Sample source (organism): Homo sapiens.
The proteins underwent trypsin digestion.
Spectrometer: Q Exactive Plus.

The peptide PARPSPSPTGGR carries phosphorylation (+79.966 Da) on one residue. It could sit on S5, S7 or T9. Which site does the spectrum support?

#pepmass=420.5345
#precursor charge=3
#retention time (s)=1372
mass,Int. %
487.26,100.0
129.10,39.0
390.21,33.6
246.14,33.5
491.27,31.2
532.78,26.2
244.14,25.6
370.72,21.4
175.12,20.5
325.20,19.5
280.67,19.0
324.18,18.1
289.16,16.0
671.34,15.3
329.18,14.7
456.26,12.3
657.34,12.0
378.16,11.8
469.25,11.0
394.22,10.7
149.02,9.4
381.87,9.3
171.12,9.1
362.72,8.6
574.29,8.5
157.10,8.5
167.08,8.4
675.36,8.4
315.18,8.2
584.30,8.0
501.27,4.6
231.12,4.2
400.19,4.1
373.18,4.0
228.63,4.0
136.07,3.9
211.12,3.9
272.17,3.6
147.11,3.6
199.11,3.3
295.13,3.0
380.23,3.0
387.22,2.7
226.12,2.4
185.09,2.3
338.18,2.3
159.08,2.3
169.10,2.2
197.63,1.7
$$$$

A modification at S5 accounts for b5^2+ at 295.13, y6 at 574.29 and y7 at 671.34, whereas one at S7 does not. The modification must be on S5, not on T9, to fit y5^2+ at 244.14, y4 at 390.21 and y5 at 487.26. The site is S5: PARPS[+79.9663]PSPTGGR.

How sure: very strong, 99%
Ion assignments:
- y1, 175.12
- y3, 289.16
- y4, 390.21
- y5, 487.26
- y5^2+, 244.14
- y6, 574.29
- y7, 671.34
- b2, 169.10
- b3, 325.20
- b5^2+, 295.13
- y4-17, 373.18
- y5-18, 469.25
- y11-98^2+, 532.78
- b5-98, 491.27
- b5-98^2+, 246.14
- b7-98, 675.36
- b7-98^2+, 338.18
- b7-18^2+, 378.16
- internal-TG, 159.08
- internal-PS-18, 167.08
- internal-PS, 185.09
- internal-PT, 199.11